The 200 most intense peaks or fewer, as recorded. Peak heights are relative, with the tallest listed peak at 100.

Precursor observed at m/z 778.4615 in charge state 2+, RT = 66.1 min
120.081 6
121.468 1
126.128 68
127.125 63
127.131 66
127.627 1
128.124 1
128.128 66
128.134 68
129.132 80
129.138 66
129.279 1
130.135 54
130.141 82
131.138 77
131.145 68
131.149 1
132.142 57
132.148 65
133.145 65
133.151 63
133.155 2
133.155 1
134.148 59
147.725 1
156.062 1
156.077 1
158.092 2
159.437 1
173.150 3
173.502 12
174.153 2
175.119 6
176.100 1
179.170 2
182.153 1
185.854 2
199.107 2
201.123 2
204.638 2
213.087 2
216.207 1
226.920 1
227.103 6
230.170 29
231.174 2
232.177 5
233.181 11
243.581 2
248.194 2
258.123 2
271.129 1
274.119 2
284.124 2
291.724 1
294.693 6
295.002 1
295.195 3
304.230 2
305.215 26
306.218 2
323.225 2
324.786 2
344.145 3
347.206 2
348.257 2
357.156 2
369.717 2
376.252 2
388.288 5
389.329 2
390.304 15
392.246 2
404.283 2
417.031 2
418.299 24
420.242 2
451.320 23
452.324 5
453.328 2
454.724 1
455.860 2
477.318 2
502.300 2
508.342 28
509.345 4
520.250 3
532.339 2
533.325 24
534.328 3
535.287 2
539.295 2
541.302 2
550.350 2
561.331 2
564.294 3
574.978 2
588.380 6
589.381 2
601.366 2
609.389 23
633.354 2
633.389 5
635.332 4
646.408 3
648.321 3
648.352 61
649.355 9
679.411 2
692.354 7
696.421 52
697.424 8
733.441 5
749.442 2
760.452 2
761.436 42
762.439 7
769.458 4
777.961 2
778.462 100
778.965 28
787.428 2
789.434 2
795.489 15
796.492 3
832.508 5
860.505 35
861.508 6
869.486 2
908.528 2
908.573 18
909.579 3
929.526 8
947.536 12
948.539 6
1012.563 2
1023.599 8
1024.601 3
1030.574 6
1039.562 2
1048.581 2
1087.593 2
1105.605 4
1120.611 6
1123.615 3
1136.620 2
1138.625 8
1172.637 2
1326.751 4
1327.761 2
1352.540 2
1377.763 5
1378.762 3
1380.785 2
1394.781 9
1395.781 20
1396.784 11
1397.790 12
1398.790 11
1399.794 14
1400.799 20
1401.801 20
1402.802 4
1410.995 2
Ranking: {"(tmtpro)-LDDLVSTGK(tmtpro)": 0.99}
Molecular formula: C56[13C]14H120N12[15N]4O22
Theoretical neutral mass: 1554.9114 Da
Mass error: -1.9 ppm
Intensity explained: 82%
Source protein: ATP-dependent RNA helicase DDX1 (Ddx1, Q641Y8)
Protein positions: 350-358
Species: Rattus norvegicus
Neutral mass: 1554.908 Da
What each peak is: 451.320 (y_1), 508.342 (y_2), 609.389 (y_3), 696.421 (y_4), 795.489 (y_5), 908.573 (y_6), 1023.599 (y_7), 1138.625 (y_8), 418.299 (b_1), 533.325 (b_2), 648.352 (b_3), 761.436 (b_4), 860.505 (b_5), 947.536 (b_6), 1048.581 (b_7), 1105.605 (b_8), 1120.611 (y_8-H2O), 929.526 (b_6-H2O), 1030.574 (b_7-H2O), 1087.593 (b_8-H2O), 390.304 (a_1), 733.441 (a_4), 832.508 (a_5), 769.458 (prec-H2O(2+)), 778.462 (prec(2+)), 344.145 (int DDL), 305.215 (tag ion), 126.128 (reporter ion), 127.125 (reporter ion), 127.131 (reporter ion), 128.124 (reporter ion), 128.128 (reporter ion), 128.134 (reporter ion), 129.132 (reporter ion), 129.138 (reporter ion), 130.135 (reporter ion), 130.141 (reporter ion), 131.138 (reporter ion), 131.145 (reporter ion), 131.149 (reporter ion), 132.142 (reporter ion), 132.148 (reporter ion), 133.145 (reporter ion), 133.151 (reporter ion), 133.155 (reporter ion), 133.155 (reporter ion), 134.148 (reporter ion), 306.218 (tag ion+i), 452.324 (y_1+i), 453.328 (y_1+2i), 509.345 (y_2+i), 534.328 (b_2+i), 649.355 (b_3+i), 697.424 (y_4+i), 762.439 (b_4+i), 778.965 (prec(2+)+i), 796.492 (y_5+i), 861.508 (b_5+i), 909.579 (y_6+i), 948.539 (b_6+i), 1024.601 (y_7+i)

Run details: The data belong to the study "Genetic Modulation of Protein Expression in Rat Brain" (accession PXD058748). organism=Rattus norvegicus. Sample conditions: material: whole brain. Proteins were proteolysed with trypsin. Fragment spectra were generated by HCD and measured on Orbitrap Fusion.